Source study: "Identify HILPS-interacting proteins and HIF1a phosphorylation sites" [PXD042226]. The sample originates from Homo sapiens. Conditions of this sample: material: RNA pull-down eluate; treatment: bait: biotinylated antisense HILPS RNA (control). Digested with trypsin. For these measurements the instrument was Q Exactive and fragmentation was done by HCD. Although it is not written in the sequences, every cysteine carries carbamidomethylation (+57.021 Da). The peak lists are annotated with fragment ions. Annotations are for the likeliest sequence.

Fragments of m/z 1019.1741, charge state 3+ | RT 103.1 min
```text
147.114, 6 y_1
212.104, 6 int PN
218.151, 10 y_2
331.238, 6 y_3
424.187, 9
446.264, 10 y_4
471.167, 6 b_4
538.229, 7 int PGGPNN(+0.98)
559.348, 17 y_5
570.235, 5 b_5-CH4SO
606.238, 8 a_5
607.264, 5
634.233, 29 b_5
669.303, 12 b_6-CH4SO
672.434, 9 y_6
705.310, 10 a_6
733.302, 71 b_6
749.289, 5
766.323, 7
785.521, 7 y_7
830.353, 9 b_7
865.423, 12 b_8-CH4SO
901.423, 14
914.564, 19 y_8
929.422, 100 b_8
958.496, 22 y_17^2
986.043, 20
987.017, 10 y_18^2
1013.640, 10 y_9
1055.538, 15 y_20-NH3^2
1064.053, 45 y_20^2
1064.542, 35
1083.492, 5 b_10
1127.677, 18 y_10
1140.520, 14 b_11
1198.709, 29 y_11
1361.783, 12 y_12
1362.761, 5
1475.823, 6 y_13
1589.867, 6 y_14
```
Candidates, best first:
#1 M(+15.99)ADHYVPVPGGPNN(+0.98)NNYANVELILDIAK (toss-up)
#2 M(+15.99)ADHYVPVPGGPN(+0.98)NNNYANVELILDIAK (long shot)
#3 M(+15.99)ADHYVPVPGGPNNN(+0.98)NYANVELILDIAK (long shot)
#4 MADH(+15.99)YVPVPGGPN(+0.98)NNNYANVELILDIAK (long shot)
Source protein: Acetyl-CoA carboxylase 1 (ACACA, Q13085); Protein positions: 171-198